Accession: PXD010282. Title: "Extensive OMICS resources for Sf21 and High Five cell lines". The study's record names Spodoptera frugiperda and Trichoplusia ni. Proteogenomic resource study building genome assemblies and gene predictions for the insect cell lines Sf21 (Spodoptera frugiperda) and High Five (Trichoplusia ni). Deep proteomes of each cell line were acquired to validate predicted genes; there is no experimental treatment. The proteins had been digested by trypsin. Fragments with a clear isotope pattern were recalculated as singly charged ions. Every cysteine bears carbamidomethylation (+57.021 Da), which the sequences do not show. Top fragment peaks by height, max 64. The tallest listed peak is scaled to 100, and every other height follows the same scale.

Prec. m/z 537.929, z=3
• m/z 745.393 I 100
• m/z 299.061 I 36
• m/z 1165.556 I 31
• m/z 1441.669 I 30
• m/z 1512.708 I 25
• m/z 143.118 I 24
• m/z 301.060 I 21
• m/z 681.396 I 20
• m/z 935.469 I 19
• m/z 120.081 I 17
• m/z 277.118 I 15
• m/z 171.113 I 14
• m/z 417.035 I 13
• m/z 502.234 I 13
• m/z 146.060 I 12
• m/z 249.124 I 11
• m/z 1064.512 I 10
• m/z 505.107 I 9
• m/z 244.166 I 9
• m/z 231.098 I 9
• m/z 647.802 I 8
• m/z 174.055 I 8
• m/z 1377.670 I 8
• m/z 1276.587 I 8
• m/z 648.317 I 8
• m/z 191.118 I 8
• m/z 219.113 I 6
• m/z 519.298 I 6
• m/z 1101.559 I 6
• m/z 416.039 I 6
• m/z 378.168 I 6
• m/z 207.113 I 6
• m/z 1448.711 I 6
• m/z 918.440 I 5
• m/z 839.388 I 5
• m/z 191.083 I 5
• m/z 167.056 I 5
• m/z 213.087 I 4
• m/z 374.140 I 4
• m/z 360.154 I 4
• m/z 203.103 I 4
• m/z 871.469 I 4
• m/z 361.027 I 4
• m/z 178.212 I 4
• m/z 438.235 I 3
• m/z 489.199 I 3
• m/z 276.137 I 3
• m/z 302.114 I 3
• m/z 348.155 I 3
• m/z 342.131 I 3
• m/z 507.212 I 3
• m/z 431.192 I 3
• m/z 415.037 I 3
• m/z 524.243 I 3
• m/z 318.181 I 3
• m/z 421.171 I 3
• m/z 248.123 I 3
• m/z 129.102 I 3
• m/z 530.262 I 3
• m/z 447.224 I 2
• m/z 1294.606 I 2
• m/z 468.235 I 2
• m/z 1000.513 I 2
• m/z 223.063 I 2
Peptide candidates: {"VAFETEW[Trp->Kynurenin]PEM[Oxidation]KPK": "90%"}
Modified residues: oxidation to kynurenine on W7 and oxidation on M10; Formula: C73H110N16O23S; Taxon: Trichoplusia ni; Neutral mass: 1610.765 Da
Explained peaks:
| m/z | ion |
|---|---|
| 120.081 | Imm-F |
| 129.102 | y_1-H2O |
| 143.118 | a_2 |
| 171.113 | b_2 |
| 191.118 | internal AF-CO |
| 203.103 | internal ET-CO |
| 213.087 | internal ET-H2O |
| 219.113 | internal AF |
| 231.098 | internal ET |
| 244.166 | y_2 |
| 249.124 | internal FE-CO |
| 276.137 | internal M[Oxidation]K |
| 277.118 | internal FE |
| 318.181 | b_3 |
| 348.155 | internal AFE |
| 360.154 | internal FET-H2O |
| 374.140 | internal PEM[Oxidation] |
| 378.168 | internal FET |
| 421.171 | internal TEW[Trp->Kynurenin] |
| 447.224 | b_4 |
| 468.235 | y_7++ |
| 502.234 | internal PEM[Oxidation]K |
| 507.212 | internal FETE |
| 519.298 | y_4 |
| 524.243 | y_8-NH3++ |
| 530.262 | b_5-H2O |
| 647.802 | y_10++ |
| 681.396 | y_6-CH4SO |
| 745.393 | y_6 |
| 871.469 | y_7-CH4SO |
| 918.440 | y_7-NH3 |
| 935.469 | y_7 |
| 1000.513 | y_8-CH4SO |
| 1064.512 | y_8 |
| 1101.559 | y_9-CH4SO |
| 1165.556 | y_9 |
| 1276.587 | y_10-H2O |
| 1294.606 | y_10 |
| 1377.670 | y_11-CH4SO |
| 1441.669 | y_11 |
| 1448.711 | y_12-CH4SO |
| 1512.708 | y_12 |